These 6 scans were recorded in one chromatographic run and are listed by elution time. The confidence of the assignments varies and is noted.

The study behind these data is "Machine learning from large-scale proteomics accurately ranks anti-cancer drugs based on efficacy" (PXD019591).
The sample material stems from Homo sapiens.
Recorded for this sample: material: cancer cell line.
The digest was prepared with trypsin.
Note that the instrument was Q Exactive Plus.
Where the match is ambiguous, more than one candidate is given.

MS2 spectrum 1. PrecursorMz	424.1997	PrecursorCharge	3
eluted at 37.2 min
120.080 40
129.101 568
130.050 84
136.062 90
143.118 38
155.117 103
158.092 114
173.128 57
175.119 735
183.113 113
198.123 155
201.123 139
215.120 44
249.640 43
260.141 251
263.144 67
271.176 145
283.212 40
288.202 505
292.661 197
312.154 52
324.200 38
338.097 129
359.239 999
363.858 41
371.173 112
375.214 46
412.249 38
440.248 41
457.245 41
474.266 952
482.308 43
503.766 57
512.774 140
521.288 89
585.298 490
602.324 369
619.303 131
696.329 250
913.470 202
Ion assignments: 175.119 is y1 +R, 288.202 is y2 +L, 359.239 is y3 +A, 474.266 is y4 +D, 602.324 is y5 +Q, 260.141 is b2 +MK, 158.092 is y1-NH3, 271.176 is y2-NH3, 585.298 is y5-NH3, 292.661 is y5-H2O++, 913.470 is y8-H3PO4, 521.288 is y9-H3PO4++
Candidate: MKS[Phospho]LEQDALR (confidence 0.99)
Cleavages seen: 6 of 9
From protein: Protein scribble homolog (SCRIB, Q14160)
Precursor neutral mass: 1269.577 Da
Residues whose order the peaks leave open: M1-K2, S3-E5

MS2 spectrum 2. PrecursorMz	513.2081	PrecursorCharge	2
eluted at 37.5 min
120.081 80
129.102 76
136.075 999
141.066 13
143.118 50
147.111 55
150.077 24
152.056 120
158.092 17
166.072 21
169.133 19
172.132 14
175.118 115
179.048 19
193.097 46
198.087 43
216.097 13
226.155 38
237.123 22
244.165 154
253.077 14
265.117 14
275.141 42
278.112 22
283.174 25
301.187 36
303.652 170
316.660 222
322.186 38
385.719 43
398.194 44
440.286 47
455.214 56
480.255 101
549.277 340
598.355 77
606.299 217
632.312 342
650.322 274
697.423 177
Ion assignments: 175.118 is y1 +R, 322.186 is y2 +F, 480.255 is y4 +GT, 278.112 is b3 +GGY, 158.092 is y1-NH3, 549.277 is y5-H3PO4, 275.141 is y5-H3PO4++, 650.322 is y6-H3PO4, 237.123 is int. YT-CO, 265.117 is int. YT, 120.081 is imm(F), 136.075 is imm(Y)
Candidate: GGYTS[Phospho]GTFR (confidence 0.95)
Cleavages seen: 4 of 8
From protein: DNA replication licensing factor MCM3 (MCM3, P25205)
Precursor neutral mass: 1024.402 Da
Residues whose order the peaks leave open: G1-Y3, T4-S5, G6-T7

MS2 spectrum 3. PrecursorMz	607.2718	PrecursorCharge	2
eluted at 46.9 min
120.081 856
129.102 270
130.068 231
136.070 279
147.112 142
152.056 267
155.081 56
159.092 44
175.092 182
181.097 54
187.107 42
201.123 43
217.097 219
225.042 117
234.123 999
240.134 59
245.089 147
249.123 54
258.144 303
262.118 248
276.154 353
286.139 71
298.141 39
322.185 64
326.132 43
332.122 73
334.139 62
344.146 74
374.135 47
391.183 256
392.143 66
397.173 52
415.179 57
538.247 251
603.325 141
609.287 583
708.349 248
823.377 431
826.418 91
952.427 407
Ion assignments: 147.112 is y1 +K, 276.154 is y2 +E, 391.183 is y3 +D, 538.247 is y4 +F, 609.287 is y5 +A, 708.349 is y6 +V, 952.427 is y8 +ED, 262.118 is b2 +NF, 823.377 is b7, 129.102 is y1-H2O, 258.144 is y2-H2O, 245.089 is b2-NH3, 374.135 is b3-NH3, 234.123 is a2, 286.139 is int. DVA, 326.132 is int. EDV-H2O, 334.139 is int. AFD, 344.146 is int. EDV, 392.143 is int. FED, 415.179 is int. EDVA, 120.081 is imm(F)
Candidate: NFEDVAFDEK (confidence 0.99)
Cleavages seen: 7 of 9
From protein: Protein disulfide-isomerase (P4HB, P07237)
Precursor neutral mass: 1212.529 Da
Residues whose order the peaks leave open: N1-F2, E3-D4

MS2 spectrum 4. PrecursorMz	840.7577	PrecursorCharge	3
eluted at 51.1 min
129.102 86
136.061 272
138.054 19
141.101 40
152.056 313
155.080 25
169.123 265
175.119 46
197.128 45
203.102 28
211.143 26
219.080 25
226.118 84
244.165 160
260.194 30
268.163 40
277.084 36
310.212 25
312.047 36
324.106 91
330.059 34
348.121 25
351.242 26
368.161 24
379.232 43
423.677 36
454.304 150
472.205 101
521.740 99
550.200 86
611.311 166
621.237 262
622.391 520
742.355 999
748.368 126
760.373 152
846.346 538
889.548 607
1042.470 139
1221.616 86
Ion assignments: 244.165 is y2 +PK, 454.304 is y4 +PL, 622.391 is y6 +PA, 889.548 is y9 +PAV, 324.106 is b2 +RS[Phospho], 550.200 is b4 +PE, 621.237 is b5 +A, 846.346 is b7 +PQ, 423.677 is b7++, 472.205 is b8++ +P, 1042.470 is b9 +V, 521.740 is b9++, 129.102 is y1-H2O, 748.368 is b7-H3PO4, 197.128 is int. PV, 211.143 is int. PL, 219.080 is int. AM[Oxidation], 226.118 is int. PQ, 268.163 is int. PAV, 277.084 is int. M[Oxidation]E, 310.212 is int. PVI, 348.121 is int. AM[Oxidation]E, 379.232 is int. PAPL
Candidate: RS[Phospho]PEAPQPVIAM[Oxidation]EEPAVPAPLPK (confidence 0.90)
Cleavages seen: 10 of 22
From protein: Hematopoietic lineage cell-specific protein (HCLS1, P14317)
Precursor neutral mass: 2519.251 Da
Residues whose order the peaks leave open: R1-S2, P3-E4, P6-Q7, I10-E14, P15-V17, P18-A19, P20-L21, P22-K23

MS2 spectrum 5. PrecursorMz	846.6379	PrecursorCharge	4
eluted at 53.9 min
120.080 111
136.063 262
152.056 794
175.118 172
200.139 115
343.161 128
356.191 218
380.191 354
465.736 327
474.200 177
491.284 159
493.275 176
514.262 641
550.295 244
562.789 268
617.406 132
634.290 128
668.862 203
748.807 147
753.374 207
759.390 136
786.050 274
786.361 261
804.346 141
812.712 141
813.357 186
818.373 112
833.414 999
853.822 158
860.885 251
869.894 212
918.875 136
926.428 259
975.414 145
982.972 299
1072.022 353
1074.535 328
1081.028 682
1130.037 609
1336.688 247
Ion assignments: 175.118 is y1 +R, 380.191 is b3 +LEH, 493.275 is b4 +L, 550.295 is b5 +G, 833.414 is b8 +PGE, 465.736 is b9++ +P, 514.262 is b10++ +P, 562.789 is b11++ +P, 668.862 is b13++ +VL, 804.346 is y7-H3PO4, 918.875 is y15-H3PO4++, 975.414 is y16-H3PO4++
Candidate: LEHLGPGEPPPVLLLQDDRHS[Phospho]TSSS[Phospho]EQER (confidence 0.25); LEHLGPGEPPPVLLLQDDRHS[Phospho]TSS[Phospho]SEQER (confidence 0.20); LEHLGPGEPPPVLLLQDDRHST[Phospho]SSS[Phospho]EQER (confidence 0.15); LEHLGPGEPPPVLLLQDDRHS[Phospho]TS[Phospho]SSEQER (confidence 0.10)
Too few site-determining ions to place the modification firmly.
Precursor neutral mass: 3382.522 Da

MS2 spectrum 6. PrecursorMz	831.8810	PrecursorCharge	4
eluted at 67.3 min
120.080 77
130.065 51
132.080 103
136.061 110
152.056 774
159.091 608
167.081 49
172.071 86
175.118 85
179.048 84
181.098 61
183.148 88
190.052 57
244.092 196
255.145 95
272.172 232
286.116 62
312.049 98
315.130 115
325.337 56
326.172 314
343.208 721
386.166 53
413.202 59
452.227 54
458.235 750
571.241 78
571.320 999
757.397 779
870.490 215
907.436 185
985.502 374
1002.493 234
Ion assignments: 175.118 is y1 +R, 272.172 is y2 +P, 343.208 is y3 +A, 458.235 is y4 +D, 571.320 is y5 +L, 757.397 is y6 +W, 870.490 is y7 +L, 985.502 is y8 +D, 244.092 is b2 +NE, 315.130 is b3 +A, 386.166 is b4 +A, 255.145 is y2-NH3, 172.071 is int. GGG, 326.172 is int. PID, 413.202 is int. SPID, 159.091 is imm(W)
Candidate: NEAAS[Phospho]PGSGGGGGGLGPGAHGYGPSPIDLWLDAPR (confidence 0.45); NEAASPGSGGGGGGLGPGAHGYGPS[Phospho]PIDLWLDAPR (confidence 0.35); NEAASPGS[Phospho]GGGGGGLGPGAHGYGPSPIDLWLDAPR (confidence 0.10)
Too few site-determining ions to place the modification firmly.
From protein: Homeobox protein Hox-A10 (HOXA10, P31260)
Precursor neutral mass: 3323.495 Da